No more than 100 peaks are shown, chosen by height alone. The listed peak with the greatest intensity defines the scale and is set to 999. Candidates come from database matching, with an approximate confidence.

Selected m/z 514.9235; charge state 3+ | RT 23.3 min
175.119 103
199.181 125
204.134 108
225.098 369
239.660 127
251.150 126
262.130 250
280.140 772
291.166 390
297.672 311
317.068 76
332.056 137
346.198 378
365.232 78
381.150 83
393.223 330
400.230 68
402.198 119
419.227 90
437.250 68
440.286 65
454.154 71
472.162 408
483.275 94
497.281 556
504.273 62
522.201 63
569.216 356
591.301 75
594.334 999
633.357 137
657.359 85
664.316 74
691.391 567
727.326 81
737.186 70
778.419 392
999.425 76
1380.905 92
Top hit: SHSC[Carbamidomethyl]PPVSPPPPQR
Estimated probability: 99%
Mods: carbamidomethylation on C4; Monoisotopic mass: 1541.7409 Da; Matched intensity: 54%; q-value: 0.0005; Protein's organism: Salmo salar; Residues the ladder does not order: S1-H2, S3-C4, P6-V7, P12-Q13
Peak identities:
mz,ion
175.119,y1
225.098,b2
297.672,y5++
346.198,y6++
400.230,y3
454.154,b4-H2O
472.162,b4
497.281,y4
569.216,b5
594.334,y5
691.391,y6
778.419,y7

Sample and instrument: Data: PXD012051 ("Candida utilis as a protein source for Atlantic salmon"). The biological material was derived from Salmo salar. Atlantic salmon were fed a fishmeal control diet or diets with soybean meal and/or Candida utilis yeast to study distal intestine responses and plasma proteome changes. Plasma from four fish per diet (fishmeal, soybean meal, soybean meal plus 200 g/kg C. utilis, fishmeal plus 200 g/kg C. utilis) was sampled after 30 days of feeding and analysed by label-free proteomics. Recorded for this sample: material: blood plasma. Protease used: trypsin. These spectra were measured on Q Exactive.